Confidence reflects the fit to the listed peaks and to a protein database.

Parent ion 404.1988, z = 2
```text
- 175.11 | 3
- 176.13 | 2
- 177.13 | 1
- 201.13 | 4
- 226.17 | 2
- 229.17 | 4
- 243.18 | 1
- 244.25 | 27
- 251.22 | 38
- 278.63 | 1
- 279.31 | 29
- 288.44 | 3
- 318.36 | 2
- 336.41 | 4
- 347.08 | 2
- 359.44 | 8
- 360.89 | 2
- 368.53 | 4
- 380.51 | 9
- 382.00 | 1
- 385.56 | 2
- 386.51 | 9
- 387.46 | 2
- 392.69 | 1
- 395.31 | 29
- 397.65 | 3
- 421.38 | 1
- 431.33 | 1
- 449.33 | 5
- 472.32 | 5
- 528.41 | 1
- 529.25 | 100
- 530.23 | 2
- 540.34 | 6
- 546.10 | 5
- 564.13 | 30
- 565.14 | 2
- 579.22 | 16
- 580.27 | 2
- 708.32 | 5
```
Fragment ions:
* 244.25 = y2
* 251.22 = a2
* 279.31 = b2
* 336.41 = b3
* 359.44 = y3
* 395.31 = precursor-H2O++
* 449.33 = b4
* 472.32 = y4
* 529.25 = y5
* 530.23 = y5 M+1
* 564.13 = b5
* 565.14 = b5 M+1
Match: DYGLDPK
Confidence in the match: 99%
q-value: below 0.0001
Stretches of unproven order: D1-Y2, P6-K7

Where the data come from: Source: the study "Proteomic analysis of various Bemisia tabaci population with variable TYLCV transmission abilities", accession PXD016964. This one is from Bemisia tabaci. The proteins were cleaved with trypsin. The instrument used was LTQ Orbitrap Velos. Fragment m/z values are accurate only to about 0.5.